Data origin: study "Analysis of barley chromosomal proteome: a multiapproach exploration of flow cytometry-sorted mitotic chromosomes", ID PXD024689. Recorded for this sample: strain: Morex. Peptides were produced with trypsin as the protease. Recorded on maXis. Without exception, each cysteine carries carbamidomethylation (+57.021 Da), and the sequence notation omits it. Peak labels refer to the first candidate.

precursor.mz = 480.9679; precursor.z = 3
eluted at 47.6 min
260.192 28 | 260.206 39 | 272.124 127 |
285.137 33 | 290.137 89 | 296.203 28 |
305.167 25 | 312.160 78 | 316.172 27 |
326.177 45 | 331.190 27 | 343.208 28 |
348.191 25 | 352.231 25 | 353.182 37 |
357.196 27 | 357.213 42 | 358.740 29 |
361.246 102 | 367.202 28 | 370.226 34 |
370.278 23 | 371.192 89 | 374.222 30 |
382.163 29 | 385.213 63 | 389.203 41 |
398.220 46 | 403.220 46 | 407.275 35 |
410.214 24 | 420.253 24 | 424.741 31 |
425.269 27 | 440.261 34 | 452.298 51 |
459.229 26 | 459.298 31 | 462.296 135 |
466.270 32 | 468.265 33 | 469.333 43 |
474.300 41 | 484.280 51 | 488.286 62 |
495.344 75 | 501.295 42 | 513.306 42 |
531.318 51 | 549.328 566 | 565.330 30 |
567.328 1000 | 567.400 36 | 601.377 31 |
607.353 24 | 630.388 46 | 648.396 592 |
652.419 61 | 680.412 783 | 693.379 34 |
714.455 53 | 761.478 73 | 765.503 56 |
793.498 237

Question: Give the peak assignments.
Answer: y(3) 361.246; y(4) 462.296; y(5) 549.328; y(6) 648.396; y(7) 761.478; b(4) 452.298; b(5) 567.328; b(6) 680.412; b(7) 793.498; y(5)-H2O 531.318; y(6)-H2O 630.388; a(6) 652.419; a(7) 765.503; internal STT-H2O 272.124; internal STT 290.137; internal PVD 312.160; internal VSTT 389.203; internal STTL 403.220

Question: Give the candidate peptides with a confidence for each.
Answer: VRPVDLLVSTTLK (0.99)